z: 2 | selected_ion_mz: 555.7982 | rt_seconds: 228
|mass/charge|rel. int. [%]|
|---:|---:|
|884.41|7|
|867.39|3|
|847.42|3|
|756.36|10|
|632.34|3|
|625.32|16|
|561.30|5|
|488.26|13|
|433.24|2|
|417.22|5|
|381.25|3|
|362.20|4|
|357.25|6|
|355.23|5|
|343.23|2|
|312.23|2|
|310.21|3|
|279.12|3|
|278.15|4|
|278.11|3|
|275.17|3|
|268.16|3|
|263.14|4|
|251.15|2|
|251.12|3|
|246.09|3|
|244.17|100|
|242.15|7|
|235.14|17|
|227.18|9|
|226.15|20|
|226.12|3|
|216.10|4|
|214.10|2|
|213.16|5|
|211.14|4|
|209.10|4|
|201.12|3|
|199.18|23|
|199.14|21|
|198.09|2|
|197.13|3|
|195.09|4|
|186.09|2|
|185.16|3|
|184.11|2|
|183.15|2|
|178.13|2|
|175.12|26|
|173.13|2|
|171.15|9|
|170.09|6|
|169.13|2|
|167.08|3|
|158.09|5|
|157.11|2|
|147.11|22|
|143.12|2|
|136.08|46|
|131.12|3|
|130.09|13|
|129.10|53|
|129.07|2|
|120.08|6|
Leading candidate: LLQMHANQR
Confidence: low
Next best: ILQMHANQR [low]
Identified fragments for the leading candidate: y1 (175.12), y3 (417.22), y4 (488.26), y5 (625.32), y6 (756.36), y7 (884.41), b2 (227.18), b3 (355.23), y1-H2O (157.11), y1-NH3 (158.09), y7-NH3 (867.39), a2 (199.18)

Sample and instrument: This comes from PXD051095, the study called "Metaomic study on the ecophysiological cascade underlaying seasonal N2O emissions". Proteolysis was carried out with trypsin. Which instrument and fragmentation? Q Exactive Plus and HCD.